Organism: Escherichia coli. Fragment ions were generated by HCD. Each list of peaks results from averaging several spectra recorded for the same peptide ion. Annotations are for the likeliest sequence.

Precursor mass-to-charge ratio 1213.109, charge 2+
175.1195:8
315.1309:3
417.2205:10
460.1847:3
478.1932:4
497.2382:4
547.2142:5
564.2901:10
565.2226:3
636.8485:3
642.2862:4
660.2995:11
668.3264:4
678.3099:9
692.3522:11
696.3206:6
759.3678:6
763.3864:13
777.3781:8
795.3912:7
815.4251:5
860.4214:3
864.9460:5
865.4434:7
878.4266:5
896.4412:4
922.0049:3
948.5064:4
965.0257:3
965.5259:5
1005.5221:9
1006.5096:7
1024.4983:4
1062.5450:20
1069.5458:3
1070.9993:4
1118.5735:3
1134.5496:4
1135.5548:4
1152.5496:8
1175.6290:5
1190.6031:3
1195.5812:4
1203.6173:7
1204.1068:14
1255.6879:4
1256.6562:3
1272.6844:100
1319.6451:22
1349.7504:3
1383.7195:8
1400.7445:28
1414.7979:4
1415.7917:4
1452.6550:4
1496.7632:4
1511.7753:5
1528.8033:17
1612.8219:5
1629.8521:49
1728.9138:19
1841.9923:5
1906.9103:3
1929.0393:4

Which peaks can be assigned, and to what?
prec-H2O++ = 1204.1068; y7 = 763.3864; y6 = 692.3522; y4 = 417.2205; y5 = 564.2901; b7-H2O = 678.3099; y1 = 175.1195; b11 = 1152.5496; b8-H2O = 777.3781; y16++ = 865.4434; b8 = 795.3912; y9 = 1006.5096; b7 = 696.3206; y18++ = 965.5259; b9-H2O = 878.4266; y15-H2O = 1612.8219; b11-H2O iso1 = 1135.5548; b11-H2O = 1134.5496; b5-H2O = 478.1932; b10 = 1024.4983; b9 = 896.4412; a7 = 668.3264; b6-H2O = 565.2226; y12-NH3 = 1256.6562; b4-H2O = 315.1309; y17++ = 922.0049

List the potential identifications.
STGSYSLVTQQPLGGK[+58.0055]AQFGGQR
Estimated confidence: 99%
Close rivals: n/a